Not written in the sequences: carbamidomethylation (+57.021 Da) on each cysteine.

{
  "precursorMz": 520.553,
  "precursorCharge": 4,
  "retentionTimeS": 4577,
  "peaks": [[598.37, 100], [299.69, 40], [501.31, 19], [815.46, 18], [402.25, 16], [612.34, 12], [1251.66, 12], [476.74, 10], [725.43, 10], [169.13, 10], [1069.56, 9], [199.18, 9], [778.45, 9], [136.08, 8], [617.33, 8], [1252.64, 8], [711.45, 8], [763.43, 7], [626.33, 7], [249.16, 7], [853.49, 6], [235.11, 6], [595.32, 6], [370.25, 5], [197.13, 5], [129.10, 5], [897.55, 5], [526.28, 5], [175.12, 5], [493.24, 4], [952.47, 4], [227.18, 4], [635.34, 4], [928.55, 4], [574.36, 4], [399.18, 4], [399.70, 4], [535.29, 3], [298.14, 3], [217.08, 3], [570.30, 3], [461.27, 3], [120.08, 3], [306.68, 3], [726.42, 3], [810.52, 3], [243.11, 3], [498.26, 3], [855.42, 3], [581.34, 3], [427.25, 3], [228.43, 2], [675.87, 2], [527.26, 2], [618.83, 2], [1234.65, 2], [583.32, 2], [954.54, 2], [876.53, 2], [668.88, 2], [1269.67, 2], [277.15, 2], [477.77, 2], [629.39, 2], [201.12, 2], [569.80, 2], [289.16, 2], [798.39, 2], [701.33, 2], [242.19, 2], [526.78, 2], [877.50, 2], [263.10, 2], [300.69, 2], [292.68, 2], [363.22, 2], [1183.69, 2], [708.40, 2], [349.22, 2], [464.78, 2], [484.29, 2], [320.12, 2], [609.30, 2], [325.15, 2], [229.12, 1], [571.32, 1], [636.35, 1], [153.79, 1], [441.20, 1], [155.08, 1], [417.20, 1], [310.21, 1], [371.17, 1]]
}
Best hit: KIQNQLQTDLSVIPVINR 99%
PTMs: none
Elemental formula: C91H159N27O28
Calculated monoisotopic mass: 2078.1848 Da
Intensity explained: 66%
Neutral mass: 2078.183 Da
Order not shown by the fragments: K1-I2
Peak assignments: y1 175.12 | y2 289.16 | y3 402.25 | y4 501.31 | y5 598.37 | y5++ 299.69 | y6 711.45 | y7 810.52 | y8 897.55 | b2 242.19 | b3 370.25 | b4 484.29 | b5 612.34 | b5++ 306.68 | b6 725.43 | b6++ 363.22 | b7 853.49 | b7++ 427.25 | b8 954.54 | b8++ 477.77 | b9 1069.56 | b9++ 535.29 | b11 1269.67 | b11++ 635.34 | y5-NH3 581.34 | y12-H2O++ 668.88 | b5-NH3 595.32 | b6-NH3 708.40 | b9-H2O++ 526.28 | b9-NH3++ 526.78 | b10-NH3++ 583.32 | b11-H2O 1251.66 | b11-NH3 1252.64 | b11-H2O++ 626.33 | b12-H2O++ 675.87 | PV-CO internal 169.13 | PV internal 197.13 | LS internal 201.12 | TD internal 217.08 | DL internal 229.12 | QN internal 243.11 | VIP internal 310.21 | QNQ internal 371.17 | TDLS internal 417.20

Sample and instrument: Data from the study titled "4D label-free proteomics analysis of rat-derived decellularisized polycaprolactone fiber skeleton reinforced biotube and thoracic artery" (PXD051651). The origin of the sample is Rattus norvegicus. Sample details: material: decellularized polycaprolactone fiber reinforced biotube. Digestion protease: trypsin. Fragmentation was carried out by HCD, with Orbitrap Fusion as the instrument.